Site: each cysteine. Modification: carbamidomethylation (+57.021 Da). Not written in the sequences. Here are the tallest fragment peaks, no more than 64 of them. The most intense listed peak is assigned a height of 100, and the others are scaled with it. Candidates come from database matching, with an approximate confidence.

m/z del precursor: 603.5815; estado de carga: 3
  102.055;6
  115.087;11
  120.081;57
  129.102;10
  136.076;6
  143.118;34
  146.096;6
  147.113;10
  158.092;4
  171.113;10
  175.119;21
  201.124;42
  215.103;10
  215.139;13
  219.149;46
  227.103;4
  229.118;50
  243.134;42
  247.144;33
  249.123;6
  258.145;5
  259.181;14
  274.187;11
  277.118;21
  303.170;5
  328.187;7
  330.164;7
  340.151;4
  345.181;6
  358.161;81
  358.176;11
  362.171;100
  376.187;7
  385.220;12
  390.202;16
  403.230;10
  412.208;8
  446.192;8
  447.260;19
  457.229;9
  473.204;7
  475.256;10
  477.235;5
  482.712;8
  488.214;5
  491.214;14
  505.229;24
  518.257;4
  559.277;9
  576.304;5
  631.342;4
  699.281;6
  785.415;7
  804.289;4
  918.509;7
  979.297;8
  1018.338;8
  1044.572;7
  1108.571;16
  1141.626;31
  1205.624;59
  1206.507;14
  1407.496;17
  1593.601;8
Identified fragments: {"y1 +R": 175.119, "y6^2+": 376.187, "y1-NH3": 158.092, "a1": 102.055, "imm F": 120.081}
Candidates:
1) EMMDMCFIICTMAR	weak, 60%
2) none of these	weak, 40%
Observed mass: 1807.723 Da

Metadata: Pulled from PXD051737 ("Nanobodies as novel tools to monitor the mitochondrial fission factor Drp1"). The sample is from Homo sapiens. The digest was prepared with trypsin. Instrument used: Q Exactive HF. Peaks come from MaxQuant's processed lists, in which most multiply charged fragments are given as 1+.